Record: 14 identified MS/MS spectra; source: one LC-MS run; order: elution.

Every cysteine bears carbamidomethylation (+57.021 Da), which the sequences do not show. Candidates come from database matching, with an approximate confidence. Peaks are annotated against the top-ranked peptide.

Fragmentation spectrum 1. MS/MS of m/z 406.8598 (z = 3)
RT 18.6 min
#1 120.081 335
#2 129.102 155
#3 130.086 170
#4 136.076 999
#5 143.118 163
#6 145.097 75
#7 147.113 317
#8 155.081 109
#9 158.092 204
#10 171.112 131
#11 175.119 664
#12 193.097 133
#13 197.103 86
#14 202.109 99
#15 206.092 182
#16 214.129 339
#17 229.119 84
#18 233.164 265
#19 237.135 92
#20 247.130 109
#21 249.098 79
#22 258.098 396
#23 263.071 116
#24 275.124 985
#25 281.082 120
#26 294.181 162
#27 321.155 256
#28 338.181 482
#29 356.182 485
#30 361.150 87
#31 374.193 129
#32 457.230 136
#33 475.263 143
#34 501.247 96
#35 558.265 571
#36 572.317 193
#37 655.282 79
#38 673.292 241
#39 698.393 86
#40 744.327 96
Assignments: y1 (175.119); y2 (338.181); y3 (501.247); y4 (558.265); y5 (673.292); y6 (744.327); b2 (275.124); b3 (374.193); y1-NH3 (158.092); y2-NH3 (321.155); y5-H2O (655.282); b3-H2O (356.182); b4-H2O (457.230); b4-H2O^2+ (229.119); a2 (247.130); internal-HV (237.135); Imm-Y (136.076)
First choice: HHVTADGYYR
Confidence in the match: very high
Calculated monoisotopic mass: 1217.5578 Da; Mass error: -0.2 ppm; Backbone bonds with an ion: 8 of 9; Taxon: Proteus mirabilis; Measured neutral mass: 1217.558 Da; Order taken from the database: none

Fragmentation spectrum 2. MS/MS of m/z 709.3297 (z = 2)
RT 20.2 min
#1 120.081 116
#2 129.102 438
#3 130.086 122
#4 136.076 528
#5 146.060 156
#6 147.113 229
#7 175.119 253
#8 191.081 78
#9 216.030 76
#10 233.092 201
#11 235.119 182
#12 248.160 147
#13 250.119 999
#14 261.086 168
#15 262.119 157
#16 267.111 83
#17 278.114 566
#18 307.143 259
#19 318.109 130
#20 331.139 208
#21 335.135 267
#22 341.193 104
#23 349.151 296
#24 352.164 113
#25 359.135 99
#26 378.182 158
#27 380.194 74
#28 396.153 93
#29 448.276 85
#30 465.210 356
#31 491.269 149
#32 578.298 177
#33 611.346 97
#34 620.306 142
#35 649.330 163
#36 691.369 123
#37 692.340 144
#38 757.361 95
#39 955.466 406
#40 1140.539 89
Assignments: y1 (147.113); y2 (307.143); y3 (378.182); y4 (491.269); y5 (620.306); y6 (757.361); y8 (955.466); y10 (1140.539); b2 (278.114); b3 (335.135); y1-H2O (129.102); y1-NH3 (130.086); b2-NH3 (261.086); b3-NH3 (318.109); a2 (250.119); internal-YGQ (349.151); internal-HEI (380.194); internal-PTHE (465.210); internal-PTHEIA (649.330); Imm-Y (136.076)
First choice: NYGQPTHEIACK
Confidence in the match: very high
Calculated monoisotopic mass: 1416.6456 Da; Mass error: -0.5 ppm; Backbone bonds with an ion: 9 of 11; Taxon: Proteus mirabilis; Measured neutral mass: 1416.645 Da; Order taken from the database: N1-Y2, P5-T6

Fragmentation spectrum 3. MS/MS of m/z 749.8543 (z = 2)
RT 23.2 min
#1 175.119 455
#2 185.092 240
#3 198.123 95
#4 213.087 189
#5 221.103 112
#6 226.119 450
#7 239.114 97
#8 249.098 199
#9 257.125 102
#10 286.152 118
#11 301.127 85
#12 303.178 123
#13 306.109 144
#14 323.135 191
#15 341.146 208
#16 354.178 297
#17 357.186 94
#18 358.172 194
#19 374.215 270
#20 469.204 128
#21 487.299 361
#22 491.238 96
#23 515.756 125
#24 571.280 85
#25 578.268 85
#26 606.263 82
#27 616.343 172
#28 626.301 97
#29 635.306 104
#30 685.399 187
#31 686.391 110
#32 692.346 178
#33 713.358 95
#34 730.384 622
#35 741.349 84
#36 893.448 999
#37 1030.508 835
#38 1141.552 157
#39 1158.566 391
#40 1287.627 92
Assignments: y1 (175.119); y2 (303.178); y3 (374.215); y4 (487.299); y5 (616.343); y6 (730.384); y7 (893.448); y8 (1030.508); y8^2+ (515.756); y9 (1158.566); y11^2+ (692.346); b2 (213.087); b3 (341.146); b4 (469.204); b5 (606.263); y2-NH3 (286.152); y3-NH3 (357.186); y6-NH3 (713.358); y10-NH3^2+ (635.306); b3-H2O (323.135); a2 (185.092); a5 (578.268); p-NH3^2+ (741.349); internal-PQ-CO (198.123); internal-PQ (226.119); internal-QQ (257.125); internal-HY (301.127); internal-PQQ (354.178); internal-PQQH (491.238)
First choice: DPQQHYNELAQR
Confidence in the match: very high
Calculated monoisotopic mass: 1497.6961 Da; Mass error: -1.3 ppm; Backbone bonds with an ion: 11 of 11; Taxon: Proteus mirabilis; Measured neutral mass: 1497.694 Da; Order taken from the database: none

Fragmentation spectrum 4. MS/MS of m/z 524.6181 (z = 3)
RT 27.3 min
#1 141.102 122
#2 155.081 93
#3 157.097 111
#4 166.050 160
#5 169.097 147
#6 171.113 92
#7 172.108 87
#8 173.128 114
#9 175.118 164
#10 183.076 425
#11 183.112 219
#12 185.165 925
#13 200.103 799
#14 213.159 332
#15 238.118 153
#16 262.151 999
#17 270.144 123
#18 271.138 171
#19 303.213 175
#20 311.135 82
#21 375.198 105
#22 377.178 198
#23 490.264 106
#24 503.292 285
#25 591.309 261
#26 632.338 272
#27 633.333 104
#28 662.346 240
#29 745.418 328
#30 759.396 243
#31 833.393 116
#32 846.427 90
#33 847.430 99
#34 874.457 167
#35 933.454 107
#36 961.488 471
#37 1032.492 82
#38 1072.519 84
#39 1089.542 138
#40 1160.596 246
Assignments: y2 (303.213); y4 (503.292); y5 (632.338); y6 (745.418); y7 (874.457); y8 (961.488); y9 (1089.542); y10 (1160.596); b2 (213.159); y9-NH3 (1072.519); a2 (185.165); internal-AQA (271.138)
First choice: IVAQAQSELEAERK
Confidence in the match: very high
Calculated monoisotopic mass: 1570.8315 Da; Mass error: +0.6 ppm; Backbone bonds with an ion: 9 of 13; Taxon: Proteus mirabilis; Measured neutral mass: 1570.832 Da; Order taken from the database: I1-V2, A3-Q4, A11-E12, R13-K14

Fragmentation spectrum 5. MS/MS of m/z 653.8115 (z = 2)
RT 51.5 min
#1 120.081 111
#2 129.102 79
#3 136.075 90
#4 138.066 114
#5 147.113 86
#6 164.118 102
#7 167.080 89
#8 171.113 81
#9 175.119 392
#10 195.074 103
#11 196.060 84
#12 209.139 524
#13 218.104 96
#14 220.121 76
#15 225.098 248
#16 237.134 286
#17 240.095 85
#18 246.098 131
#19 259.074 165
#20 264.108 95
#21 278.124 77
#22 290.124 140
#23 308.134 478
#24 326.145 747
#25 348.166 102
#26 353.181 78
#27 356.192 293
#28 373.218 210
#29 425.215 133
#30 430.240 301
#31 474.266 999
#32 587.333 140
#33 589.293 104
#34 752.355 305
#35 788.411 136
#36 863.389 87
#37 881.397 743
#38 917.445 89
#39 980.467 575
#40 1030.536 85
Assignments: y1 (175.119); y5 (587.333); y7 (788.411); y8 (917.445); y9 (1030.536); y10^2+ (589.293); b2-H2O (259.074)
First choice: EM[Oxidation]LENSPMALR
Confidence in the match: high
Calculated monoisotopic mass: 1305.6057 Da; Mass error: +2.1 ppm; Backbone bonds with an ion: 6 of 10; Taxon: Proteus mirabilis; Measured neutral mass: 1305.608 Da; Order taken from the database: N5-S6, P7-L10

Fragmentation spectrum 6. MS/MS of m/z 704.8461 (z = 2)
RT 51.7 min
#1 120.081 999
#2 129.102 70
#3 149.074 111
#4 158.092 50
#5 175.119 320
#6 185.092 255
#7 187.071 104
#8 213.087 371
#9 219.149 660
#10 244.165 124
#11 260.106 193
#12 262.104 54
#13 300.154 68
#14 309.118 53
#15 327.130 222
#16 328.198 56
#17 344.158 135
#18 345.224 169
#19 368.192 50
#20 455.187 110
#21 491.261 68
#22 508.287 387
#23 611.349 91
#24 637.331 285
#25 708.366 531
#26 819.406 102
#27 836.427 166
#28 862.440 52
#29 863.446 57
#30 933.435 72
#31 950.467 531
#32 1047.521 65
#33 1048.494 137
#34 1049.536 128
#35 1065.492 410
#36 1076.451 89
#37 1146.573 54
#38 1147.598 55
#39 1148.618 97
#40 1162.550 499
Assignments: y1 (175.119); y3 (345.224); y4 (508.287); y5 (637.331); y6 (708.366); y7 (836.427); y8 (950.467); y9 (1065.492); y10 (1162.550); y1-NH3 (158.092); y3-NH3 (328.198); y4-NH3 (491.261); y7-NH3 (819.406); y8-NH3 (933.435); a2 (219.149); internal-PD-CO (185.092); internal-PD (213.087); internal-PDN (327.130); internal-PDNQ (455.187); Imm-F (120.081)
First choice: FVPDNQAEYGIR
Confidence in the match: very high
Calculated monoisotopic mass: 1407.6783 Da; Mass error: -0.4 ppm; Backbone bonds with an ion: 9 of 11; Taxon: Proteus mirabilis; Measured neutral mass: 1407.678 Da; Order taken from the database: F1-V2, G10-I11

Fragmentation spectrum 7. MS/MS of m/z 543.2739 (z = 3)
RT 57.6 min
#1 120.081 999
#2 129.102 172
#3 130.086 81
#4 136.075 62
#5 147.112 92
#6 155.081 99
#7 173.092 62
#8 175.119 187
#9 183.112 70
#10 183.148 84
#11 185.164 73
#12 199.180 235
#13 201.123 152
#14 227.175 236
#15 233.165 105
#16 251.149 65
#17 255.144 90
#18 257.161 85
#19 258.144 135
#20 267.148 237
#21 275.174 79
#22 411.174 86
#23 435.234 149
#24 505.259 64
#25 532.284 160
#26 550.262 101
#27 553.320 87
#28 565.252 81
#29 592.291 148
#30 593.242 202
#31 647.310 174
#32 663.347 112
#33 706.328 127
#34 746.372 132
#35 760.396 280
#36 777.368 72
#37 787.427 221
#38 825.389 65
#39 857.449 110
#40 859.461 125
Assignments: y1 (147.112); y2 (275.174); y4 (505.259); y5 (592.291); y1-H2O (129.102); y1-NH3 (130.086); y2-H2O (257.161); y2-NH3 (258.144); b5-H2O (593.242); b6-H2O (706.328); b7-H2O (777.368); a2 (173.092)
First choice: EASWHLAQLSTEQK
Confidence in the match: high
Calculated monoisotopic mass: 1626.8002 Da; Mass error: -0.2 ppm; Backbone bonds with an ion: 4 of 13; Taxon: Proteus mirabilis; Measured neutral mass: 1626.800 Da; Order taken from the database: E1-L9, T11-E12

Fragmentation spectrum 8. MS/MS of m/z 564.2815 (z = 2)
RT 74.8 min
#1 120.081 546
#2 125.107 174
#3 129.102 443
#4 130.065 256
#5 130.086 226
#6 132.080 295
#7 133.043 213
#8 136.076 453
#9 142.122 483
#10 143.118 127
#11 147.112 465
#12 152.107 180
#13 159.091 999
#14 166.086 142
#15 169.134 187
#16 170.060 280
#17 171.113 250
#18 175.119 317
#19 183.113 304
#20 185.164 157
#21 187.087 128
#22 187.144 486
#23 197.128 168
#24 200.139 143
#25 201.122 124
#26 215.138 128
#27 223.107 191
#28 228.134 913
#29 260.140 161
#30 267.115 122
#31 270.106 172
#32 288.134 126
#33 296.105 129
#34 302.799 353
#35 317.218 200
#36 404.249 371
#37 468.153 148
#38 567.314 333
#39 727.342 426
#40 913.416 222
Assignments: y1 (147.112); y3 (317.218); y4 (404.249); y5 (567.314); y6 (727.342); y7 (913.416); b2 (215.138); y1-H2O (129.102); y1-NH3 (130.086); b2-H2O (197.128); a2 (187.144); internal-CYSG (468.153); Imm-C(cam) (133.043); Imm-Y (136.076); Imm-W (159.091)
First choice: LTWCYSGIK
Confidence in the match: very high
Calculated monoisotopic mass: 1126.5481 Da; Mass error: +0.3 ppm; Backbone bonds with an ion: 6 of 8; Taxon: Proteus mirabilis; Measured neutral mass: 1126.548 Da; Order taken from the database: L1-T2, G7-I8

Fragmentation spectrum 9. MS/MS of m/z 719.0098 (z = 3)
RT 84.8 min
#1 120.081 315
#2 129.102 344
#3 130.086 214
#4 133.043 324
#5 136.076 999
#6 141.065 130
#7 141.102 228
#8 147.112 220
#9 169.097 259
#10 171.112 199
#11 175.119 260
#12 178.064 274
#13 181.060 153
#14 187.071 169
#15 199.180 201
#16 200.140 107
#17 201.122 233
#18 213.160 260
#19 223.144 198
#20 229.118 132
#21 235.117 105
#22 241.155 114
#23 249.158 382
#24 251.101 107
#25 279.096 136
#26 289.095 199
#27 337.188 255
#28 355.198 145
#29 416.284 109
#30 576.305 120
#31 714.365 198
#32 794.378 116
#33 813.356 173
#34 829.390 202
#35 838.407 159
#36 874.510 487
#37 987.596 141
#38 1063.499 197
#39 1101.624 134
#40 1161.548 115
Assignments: y1 (175.119); y7 (874.510); y8 (987.596); y9 (1101.624); b2 (289.095); a1 (133.043); Imm-Y (136.076)
First choice: CQQNPECHNLPYNVLLR
Confidence in the match: high
Calculated monoisotopic mass: 2154.0099 Da; Mass error: -1.1 ppm; Backbone bonds with an ion: 5 of 16; Taxon: Proteus mirabilis; Measured neutral mass: 2154.008 Da; Order taken from the database: C1-Q2, Q3-H8, P11-L16

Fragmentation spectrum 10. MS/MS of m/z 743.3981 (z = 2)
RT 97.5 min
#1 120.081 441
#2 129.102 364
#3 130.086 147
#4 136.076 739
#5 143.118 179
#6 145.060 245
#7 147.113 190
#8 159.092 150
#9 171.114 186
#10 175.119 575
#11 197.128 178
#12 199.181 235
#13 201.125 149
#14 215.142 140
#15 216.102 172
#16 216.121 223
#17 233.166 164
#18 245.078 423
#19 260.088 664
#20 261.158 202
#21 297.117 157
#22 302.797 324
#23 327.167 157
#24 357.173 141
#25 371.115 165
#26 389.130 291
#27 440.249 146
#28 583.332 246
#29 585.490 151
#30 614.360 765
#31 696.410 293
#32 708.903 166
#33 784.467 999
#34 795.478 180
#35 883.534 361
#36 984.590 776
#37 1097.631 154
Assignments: y1 (175.119); y6 (614.360); y8 (784.467); y9 (883.534); y10 (984.590); b2 (145.060); b3 (260.088); b4 (389.130); b4-H2O (371.115); internal-GI-CO (143.118); internal-GI (171.114); internal-TV (201.125); internal-DE (245.078); internal-PTAG (327.167); internal-PTAGI (440.249)
First choice: SGDEITVGIPTAGIR
Confidence in the match: very high
Calculated monoisotopic mass: 1484.7835 Da; Mass error: -1.2 ppm; Backbone bonds with an ion: 8 of 14; Taxon: Proteus mirabilis; Measured neutral mass: 1484.782 Da; Order taken from the database: S1-G2, G8-I9, P10-I14

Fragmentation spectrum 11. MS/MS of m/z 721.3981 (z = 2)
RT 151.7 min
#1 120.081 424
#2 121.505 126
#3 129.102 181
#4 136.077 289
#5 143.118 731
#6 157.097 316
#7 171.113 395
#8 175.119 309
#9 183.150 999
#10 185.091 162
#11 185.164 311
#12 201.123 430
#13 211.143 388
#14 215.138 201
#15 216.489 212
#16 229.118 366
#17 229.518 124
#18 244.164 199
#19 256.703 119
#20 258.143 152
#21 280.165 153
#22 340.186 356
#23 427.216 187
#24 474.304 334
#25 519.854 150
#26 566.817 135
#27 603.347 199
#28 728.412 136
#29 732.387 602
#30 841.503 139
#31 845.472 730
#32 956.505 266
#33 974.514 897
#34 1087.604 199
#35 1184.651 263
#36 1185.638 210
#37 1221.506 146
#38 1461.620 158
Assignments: y1 (175.119); y4 (474.304); y5 (603.347); y6 (732.387); y7 (845.472); y8 (974.514); y9 (1087.604); y10 (1184.651); b2 (171.113); b3 (258.143); y8-H2O (956.505); a2 (143.118); internal-SP-CO (157.097); internal-PI-CO (183.150); internal-SP (185.091); internal-IS (201.123); internal-PI (211.143); internal-EV (229.118); internal-PIE (340.186); internal-SPIE (427.216)
First choice: GISPIEIEEVLSR
Confidence in the match: very high
Calculated monoisotopic mass: 1440.7824 Da; Mass error: -0.5 ppm; Backbone bonds with an ion: 9 of 12; Taxon: Proteus mirabilis; Measured neutral mass: 1440.782 Da; Order taken from the database: G1-I2, V10-S12

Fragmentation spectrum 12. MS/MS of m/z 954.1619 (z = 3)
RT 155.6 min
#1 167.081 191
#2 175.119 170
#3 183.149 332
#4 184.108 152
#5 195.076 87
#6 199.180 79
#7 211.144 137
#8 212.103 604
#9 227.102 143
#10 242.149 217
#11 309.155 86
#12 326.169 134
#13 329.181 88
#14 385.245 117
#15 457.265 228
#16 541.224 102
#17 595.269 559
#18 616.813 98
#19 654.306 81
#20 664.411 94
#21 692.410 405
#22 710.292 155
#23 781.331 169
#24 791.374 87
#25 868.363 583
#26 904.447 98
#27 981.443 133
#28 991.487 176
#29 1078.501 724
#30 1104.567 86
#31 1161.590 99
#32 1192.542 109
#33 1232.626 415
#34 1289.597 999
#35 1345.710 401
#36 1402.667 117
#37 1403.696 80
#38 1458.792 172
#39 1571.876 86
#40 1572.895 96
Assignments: y1 (175.119); y5 (595.269); y6 (710.292); y7 (781.331); y8 (868.363); y9 (981.443); y10 (1078.501); y11 (1192.542); y12 (1289.597); y13 (1402.667); b2 (242.149); b3 (329.181); b6 (692.410); b10 (1161.590); b11 (1232.626); b11^2+ (616.813); b12 (1345.710); b13 (1458.792); b14 (1571.876); a6 (664.411); internal-LP-CO (183.149); internal-PN-CO (184.108); internal-LP (211.144); internal-PN (212.103); internal-PNP (309.155); internal-PNEEA (541.224); internal-PNEEAL (654.306)
First choice: IQSLLHPNEEALILPNPISADMSAMR
Confidence in the match: very high
Calculated monoisotopic mass: 2859.4623 Da; Mass error: +0.6 ppm; Backbone bonds with an ion: 16 of 25; Taxon: Proteus mirabilis; Measured neutral mass: 2859.464 Da; Order taken from the database: I1-Q2, L4-H6, P7-E10, M22-M25

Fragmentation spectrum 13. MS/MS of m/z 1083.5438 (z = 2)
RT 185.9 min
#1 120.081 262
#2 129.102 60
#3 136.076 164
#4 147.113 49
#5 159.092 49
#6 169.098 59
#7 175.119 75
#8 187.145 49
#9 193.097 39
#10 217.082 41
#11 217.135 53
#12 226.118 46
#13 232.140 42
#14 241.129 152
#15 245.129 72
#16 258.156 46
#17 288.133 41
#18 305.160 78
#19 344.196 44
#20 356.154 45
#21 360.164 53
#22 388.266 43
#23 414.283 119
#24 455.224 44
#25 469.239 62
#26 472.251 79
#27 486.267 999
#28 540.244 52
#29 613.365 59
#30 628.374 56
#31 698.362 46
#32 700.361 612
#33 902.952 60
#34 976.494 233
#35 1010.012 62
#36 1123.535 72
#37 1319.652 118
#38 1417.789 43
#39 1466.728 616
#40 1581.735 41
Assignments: y6 (698.362); y9 (1123.535); y12 (1466.728); y13 (1581.735); y16^2+ (976.494); b4 (472.251); b6 (700.361); y2-NH3 (305.160); b4-NH3 (455.224); internal-DT (217.082); internal-PF-CO (217.135); internal-PF (245.129); internal-TR (258.156); internal-PFV (344.196); internal-DTRL (486.267); Imm-F (120.081); Imm-Y (136.076)
First choice: VDTRLDPFVFMFGVGYRF
Confidence in the match: high
Calculated monoisotopic mass: 2165.0768 Da; Mass error: -1.7 ppm; Backbone bonds with an ion: 6 of 17; Taxon: Proteus mirabilis; Measured neutral mass: 2165.073 Da; Order taken from the database: V1-D2, T3-R4, P7-V9, F10-F12, G13-F18

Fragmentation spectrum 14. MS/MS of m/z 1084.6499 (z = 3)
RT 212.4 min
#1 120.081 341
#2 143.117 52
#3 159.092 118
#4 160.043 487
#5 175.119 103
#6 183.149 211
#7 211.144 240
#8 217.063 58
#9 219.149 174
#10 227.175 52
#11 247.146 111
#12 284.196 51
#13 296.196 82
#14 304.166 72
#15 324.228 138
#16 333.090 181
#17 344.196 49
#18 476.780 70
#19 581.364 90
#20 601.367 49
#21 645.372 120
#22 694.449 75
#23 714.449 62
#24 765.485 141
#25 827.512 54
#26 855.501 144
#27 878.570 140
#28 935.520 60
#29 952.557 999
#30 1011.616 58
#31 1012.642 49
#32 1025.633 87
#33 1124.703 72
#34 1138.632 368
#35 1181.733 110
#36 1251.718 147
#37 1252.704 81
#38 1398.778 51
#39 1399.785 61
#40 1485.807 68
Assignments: y1 (175.119); y6 (645.372); y8 (855.501); y9 (952.557); y9^2+ (476.780); y10 (1138.632); y11 (1251.718); y12 (1398.778); y13 (1485.807); b2 (247.146); b3 (344.196); b8 (827.512); b10 (1011.616); b11 (1124.703); y9-NH3 (935.520); a2 (219.149); internal-PI-CO (183.149); internal-PI (211.144); internal-II (227.175); internal-GLI (284.196); internal-FVG (304.166); internal-PII (324.228); internal-PIISGL (581.364); Imm-F (120.081); Imm-W (159.092); y12 13C (1399.785)
First choice: FVPIISGLIAIFVGILLSFIWPPIGTAIQR
Confidence in the match: high
Calculated monoisotopic mass: 3250.9250 Da; Mass error: +0.9 ppm; Backbone bonds with an ion: 13 of 29; Taxon: Proteus mirabilis; Measured neutral mass: 3250.928 Da; Order taken from the database: F1-V2, I4-L8, I9-A10, F12-L17, P23-I24, G25-Q29

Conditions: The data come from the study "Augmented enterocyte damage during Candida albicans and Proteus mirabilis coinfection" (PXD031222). The study covers Candida albicans and Proteus mirabilis HI4320. Cleavage enzyme: trypsin. For these measurements the instrument was Q Exactive HF.